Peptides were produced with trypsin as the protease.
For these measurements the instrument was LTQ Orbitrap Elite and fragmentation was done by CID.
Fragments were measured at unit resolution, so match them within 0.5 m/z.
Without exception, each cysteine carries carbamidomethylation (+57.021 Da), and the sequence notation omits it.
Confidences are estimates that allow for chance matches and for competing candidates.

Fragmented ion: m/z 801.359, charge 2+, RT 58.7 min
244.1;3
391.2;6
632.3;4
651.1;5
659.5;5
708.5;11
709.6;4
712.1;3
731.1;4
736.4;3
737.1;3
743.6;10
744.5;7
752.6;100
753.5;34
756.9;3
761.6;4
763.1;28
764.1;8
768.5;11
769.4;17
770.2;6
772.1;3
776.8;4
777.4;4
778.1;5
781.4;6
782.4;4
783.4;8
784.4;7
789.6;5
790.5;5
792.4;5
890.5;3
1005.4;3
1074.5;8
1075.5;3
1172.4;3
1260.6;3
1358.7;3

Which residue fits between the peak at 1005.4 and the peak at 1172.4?
The gap amounts to 167.0; the matching residue is serine (S) with phosphorylation at residue mass 167.0.

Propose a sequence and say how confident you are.
SVDKS(+79.97)DEELQFPK
Reliability: confident

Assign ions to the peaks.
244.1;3 y2
391.2;6 y3
632.3;4 y5
651.1;5 y10²⁺
659.5;5 y11-H3PO4²⁺
708.5;11 y11²⁺
709.6;4 ?
712.1;3 b6
731.1;4 ?
736.4;3 ?
737.1;3 ?
743.6;10 y6-H2O or b7-H3PO4
744.5;7 ?
752.6;100 precursor-H3PO4²⁺
753.5;34 ?
756.9;3 ?
761.6;4 y6
763.1;28 ?
764.1;8 ?
768.5;11 ?
769.4;17 ?
770.2;6 ?
772.1;3 ?
776.8;4 ?
777.4;4 ?
778.1;5 ?
781.4;6 ?
782.4;4 ?
783.4;8 ?
784.4;7 ?
789.6;5 ?
790.5;5 ?
792.4;5 precursor-H2O²⁺
890.5;3 y7
1005.4;3 y8
1074.5;8 y9-H3PO4
1075.5;3 y9-H3PO4+i
1172.4;3 y9
1260.6;3 b11-H3PO4
1358.7;3 b11

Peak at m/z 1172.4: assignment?
For m/z 1172.4, the assignment is y9: the last 9 residues (SDEELQFPK), charge 1+.

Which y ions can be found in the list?
y2, y3, y5, y6, y7, y8, y9, y10 and y11.

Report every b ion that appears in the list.
b6 and b11.